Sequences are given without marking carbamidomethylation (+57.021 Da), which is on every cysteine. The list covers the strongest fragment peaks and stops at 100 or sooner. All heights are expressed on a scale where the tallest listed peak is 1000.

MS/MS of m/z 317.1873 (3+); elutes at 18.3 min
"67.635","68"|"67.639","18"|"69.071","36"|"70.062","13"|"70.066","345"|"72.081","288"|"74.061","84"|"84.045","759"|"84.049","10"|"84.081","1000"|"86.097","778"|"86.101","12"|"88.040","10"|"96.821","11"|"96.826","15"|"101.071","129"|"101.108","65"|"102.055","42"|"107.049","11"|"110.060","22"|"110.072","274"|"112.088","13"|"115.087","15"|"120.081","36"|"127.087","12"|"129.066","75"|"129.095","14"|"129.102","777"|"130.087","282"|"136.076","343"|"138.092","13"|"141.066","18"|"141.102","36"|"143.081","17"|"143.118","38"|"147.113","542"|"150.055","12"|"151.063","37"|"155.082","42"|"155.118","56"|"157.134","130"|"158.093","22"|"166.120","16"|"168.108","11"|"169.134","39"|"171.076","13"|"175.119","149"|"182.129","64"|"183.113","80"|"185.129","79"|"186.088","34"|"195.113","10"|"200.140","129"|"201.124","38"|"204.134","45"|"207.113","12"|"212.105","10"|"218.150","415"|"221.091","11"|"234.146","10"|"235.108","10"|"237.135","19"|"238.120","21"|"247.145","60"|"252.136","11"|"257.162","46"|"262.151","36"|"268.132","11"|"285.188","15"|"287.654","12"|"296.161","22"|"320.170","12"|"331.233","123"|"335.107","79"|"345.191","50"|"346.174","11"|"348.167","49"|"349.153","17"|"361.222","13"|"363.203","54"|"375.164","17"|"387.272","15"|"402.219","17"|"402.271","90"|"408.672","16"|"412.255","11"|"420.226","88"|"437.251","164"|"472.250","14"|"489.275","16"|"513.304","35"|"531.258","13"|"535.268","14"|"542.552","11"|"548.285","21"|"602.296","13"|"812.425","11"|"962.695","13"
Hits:
1. KAYGQALAK 99%
Intensity explained: 68% | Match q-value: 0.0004 | Source protein: Transketolase (TKT, P29401) | Organism: Homo sapiens | Observed mass: 948.540 Da | Stretches of unproven order: K1-A2
Peak labels: 74.061 (y1++) | 84.045 (Imm-Q-NH3) | 84.081 (Imm-K-NH3) | 86.097 (Imm-L/I) | 101.071 (Imm-Q) | 101.108 (a1+) | 129.102 (y1-H2O+) | 130.087 (y1-NH3+) | 136.076 (Imm-Y) | 147.113 (y1+) | 166.120 (y3++) | 182.129 (b2-H2O+) | 183.113 (b2-NH3+) | 200.140 (b2+) | 201.124 (y2-NH3+) | 218.150 (y2+) | 331.233 (y3+) | 345.191 (b3-H2O+) | 346.174 (b3-NH3+) | 349.153 (int(YGQ)) | 363.203 (b3+) | 402.219 (b8++) | 402.271 (y4+) | 420.226 (b4+) | 513.304 (y5-NH3+) | 531.258 (b5-NH3+) | 548.285 (b5+) | 602.296 (b6-NH3+)

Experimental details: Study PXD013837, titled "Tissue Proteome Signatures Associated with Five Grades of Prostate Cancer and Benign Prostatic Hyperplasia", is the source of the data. Sample from Homo sapiens. Radical prostatectomy tissue in RNAlater, lysed in 6 M urea/DTT, reduced, alkylated, trypsin digested, HLB SPE desalted; nanoLC C18 reversed phase, Orbitrap positive-mode data-dependent HCD, label-free. Protease: trypsin. Instrument = Q Exactive; fragmentation = HCD.